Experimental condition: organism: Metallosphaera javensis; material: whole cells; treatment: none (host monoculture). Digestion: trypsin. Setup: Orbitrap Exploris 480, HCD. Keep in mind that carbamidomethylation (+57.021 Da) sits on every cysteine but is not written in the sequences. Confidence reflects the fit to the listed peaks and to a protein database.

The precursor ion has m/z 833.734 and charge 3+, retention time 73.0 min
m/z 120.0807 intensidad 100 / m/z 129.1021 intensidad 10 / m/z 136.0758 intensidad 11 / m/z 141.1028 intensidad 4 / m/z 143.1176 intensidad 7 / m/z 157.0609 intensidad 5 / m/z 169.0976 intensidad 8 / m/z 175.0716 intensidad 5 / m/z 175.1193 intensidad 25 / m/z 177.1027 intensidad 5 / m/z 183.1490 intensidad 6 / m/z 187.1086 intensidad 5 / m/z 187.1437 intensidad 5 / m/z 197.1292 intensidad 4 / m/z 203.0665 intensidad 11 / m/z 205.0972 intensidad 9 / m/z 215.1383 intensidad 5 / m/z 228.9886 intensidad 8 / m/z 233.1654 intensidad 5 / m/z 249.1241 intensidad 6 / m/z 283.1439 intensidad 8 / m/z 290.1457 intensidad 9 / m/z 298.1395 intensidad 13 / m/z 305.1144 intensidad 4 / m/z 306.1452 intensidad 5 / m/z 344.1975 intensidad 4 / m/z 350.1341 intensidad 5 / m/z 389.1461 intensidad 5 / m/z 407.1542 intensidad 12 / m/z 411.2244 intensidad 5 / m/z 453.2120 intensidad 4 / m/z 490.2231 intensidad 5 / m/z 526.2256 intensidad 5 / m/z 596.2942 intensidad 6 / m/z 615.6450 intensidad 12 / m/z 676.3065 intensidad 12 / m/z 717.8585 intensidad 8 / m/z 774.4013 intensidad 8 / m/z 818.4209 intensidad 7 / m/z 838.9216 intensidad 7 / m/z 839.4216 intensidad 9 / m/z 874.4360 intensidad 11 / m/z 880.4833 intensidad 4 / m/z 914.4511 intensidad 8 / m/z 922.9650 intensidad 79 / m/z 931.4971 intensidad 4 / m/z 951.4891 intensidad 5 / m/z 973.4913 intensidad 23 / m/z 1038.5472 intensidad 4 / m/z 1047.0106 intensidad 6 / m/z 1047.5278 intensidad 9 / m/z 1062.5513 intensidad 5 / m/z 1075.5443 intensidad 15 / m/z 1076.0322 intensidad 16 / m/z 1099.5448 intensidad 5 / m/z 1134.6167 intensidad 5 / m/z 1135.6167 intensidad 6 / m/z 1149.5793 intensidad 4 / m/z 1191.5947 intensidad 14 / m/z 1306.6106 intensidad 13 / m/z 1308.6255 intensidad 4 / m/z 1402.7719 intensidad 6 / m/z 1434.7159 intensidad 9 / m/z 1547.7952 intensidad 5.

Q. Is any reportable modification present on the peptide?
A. None to report.

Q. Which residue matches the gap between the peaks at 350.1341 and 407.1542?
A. Peak-to-peak difference 57.0201; matches glycine (G), residue mass 57.0215.

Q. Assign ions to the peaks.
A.
* 175.1193 = y1
* 818.4209 = y6
* 931.4971 = y7
* 1062.5513 = y8
* 1191.5947 = y9
* 596.2942 = y9 2+
* 1306.6106 = y10
* 1434.7159 = y11
* 717.8585 = y11 2+
* 1547.7952 = y12
* 774.4013 = y12 2+
* 838.9216 = y13 2+
* 874.4360 = y14 2+
* 922.9650 = y15 2+
* 973.4913 = y16 2+
* 1047.0106 = y17 2+
* 1075.5443 = y18 2+
* 203.0665 = b2
* 350.1341 = b3
* 407.1542 = b4
* 1308.6255 = b12
* 914.4511 = y15-NH3 2+
* 389.1461 = b4-H2O
* 175.0716 = a2
* 141.1028 = internal PA-CO
* 169.0976 = internal PA
* 177.1027 = internal FG-CO
* 205.0972 = internal FG
* 249.1241 = internal FT
* 298.1395 = internal PAE
* 306.1452 = internal GFT
* 411.2244 = internal PAEL
* 453.2120 = internal FGFT
* 120.0807 = imm. F
* 839.4216 = y13 2+ M+1

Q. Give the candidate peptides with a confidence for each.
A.
1. SDFGFTPAELKDEMIKWAEER | near certain

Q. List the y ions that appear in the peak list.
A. y1, y6, y7, y8, y9, y10, y11, y12, y13, y14, y15, y16, y17 and y18.

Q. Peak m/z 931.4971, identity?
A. The ion y7 gives the peak at m/z 931.4971; it corresponds to the last 7 residues (IKWAEER), charge 1+.